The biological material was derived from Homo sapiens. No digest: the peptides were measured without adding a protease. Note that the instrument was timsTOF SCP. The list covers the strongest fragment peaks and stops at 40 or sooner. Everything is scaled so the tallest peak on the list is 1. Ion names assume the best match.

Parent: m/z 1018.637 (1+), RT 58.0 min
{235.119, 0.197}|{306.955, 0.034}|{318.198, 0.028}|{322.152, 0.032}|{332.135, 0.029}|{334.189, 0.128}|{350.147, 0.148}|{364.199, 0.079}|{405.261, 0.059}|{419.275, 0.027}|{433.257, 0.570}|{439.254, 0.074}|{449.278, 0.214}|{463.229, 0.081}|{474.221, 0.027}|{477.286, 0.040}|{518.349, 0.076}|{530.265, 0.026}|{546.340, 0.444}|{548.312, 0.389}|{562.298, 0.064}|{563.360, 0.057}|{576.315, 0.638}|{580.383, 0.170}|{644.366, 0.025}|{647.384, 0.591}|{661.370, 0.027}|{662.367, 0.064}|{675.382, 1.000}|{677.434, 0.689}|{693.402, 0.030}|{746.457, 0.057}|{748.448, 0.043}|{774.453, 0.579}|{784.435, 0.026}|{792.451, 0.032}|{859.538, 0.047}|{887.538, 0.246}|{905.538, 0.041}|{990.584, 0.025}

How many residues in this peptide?
The peptide is 9 residues long.

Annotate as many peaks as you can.
235.12 internal PH, 334.19 internal PHV, 350.15 internal DPH, 433.26 internal PHVV, 439.25 b4, 463.23 internal LDPH, 546.34 internal PHVVL, 548.31 a5, 576.32 b5, 580.38 y5, 647.38 a6, 675.38 b6, 677.43 y6, 746.46 a7, 774.45 b7, 792.45 y7, 859.54 a8, 887.54 b8, 905.54 y8

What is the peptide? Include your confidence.
ILDPHVVLL (confidence 0.99)